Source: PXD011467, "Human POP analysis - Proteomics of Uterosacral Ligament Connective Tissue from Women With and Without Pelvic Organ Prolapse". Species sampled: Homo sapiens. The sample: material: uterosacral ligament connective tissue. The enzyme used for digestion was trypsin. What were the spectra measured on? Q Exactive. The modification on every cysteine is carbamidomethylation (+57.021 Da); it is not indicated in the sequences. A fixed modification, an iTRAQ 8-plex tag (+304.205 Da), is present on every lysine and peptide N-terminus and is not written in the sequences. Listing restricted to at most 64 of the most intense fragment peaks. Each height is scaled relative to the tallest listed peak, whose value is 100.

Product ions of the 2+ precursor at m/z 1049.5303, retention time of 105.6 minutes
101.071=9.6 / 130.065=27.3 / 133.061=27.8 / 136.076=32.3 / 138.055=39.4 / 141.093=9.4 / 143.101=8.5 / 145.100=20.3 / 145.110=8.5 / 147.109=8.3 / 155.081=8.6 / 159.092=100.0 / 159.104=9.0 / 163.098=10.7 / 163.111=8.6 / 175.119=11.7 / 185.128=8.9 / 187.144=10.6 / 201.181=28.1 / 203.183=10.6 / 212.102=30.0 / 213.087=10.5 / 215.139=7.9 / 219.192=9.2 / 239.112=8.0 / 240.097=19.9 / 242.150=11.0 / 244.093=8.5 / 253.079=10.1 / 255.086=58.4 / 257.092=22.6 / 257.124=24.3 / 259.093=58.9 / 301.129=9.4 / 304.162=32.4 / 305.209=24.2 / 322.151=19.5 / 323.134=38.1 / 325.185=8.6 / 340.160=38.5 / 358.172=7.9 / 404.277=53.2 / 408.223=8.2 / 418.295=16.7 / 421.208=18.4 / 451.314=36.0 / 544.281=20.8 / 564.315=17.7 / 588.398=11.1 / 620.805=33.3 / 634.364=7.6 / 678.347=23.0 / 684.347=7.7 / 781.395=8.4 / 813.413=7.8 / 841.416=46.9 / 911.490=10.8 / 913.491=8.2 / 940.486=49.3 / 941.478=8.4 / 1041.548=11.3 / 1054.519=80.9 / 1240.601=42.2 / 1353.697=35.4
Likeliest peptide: VCNYVNWIQQTIAAN [confident]
Chemical formula: C86[13C]7H144N25[15N]O27S; Theoretical neutral mass: 2097.0620 Da; Precursor error: -7.6 ppm; Explained intensity: 43%; Bonds covered: 9 of 14; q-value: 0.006; Taxon: Sus scrofa; Precursor neutral mass: 2097.046 Da; Order not fixed by the main ion series: Q9-A14
Ion assignments:
| m/z | ion |
|---|---|
| 159.092 | imm(W) |
| 1054.519 | b6 |
| 404.277 | b1 |
| 940.486 | b5 |
| 841.416 | b4 |
| 1240.601 | b7 |
| 340.160 | int. QQT-H2O |
| 1353.697 | b8 |
| 136.076 | imm(Y) |
| 133.061 | y1 |
| 257.124 | y3-H2O |
| 305.209 | cleaved tag |
| 678.347 | b3 |
| 564.315 | b2 |
| 101.071 | imm(Q) |
| 358.172 | int. QQT |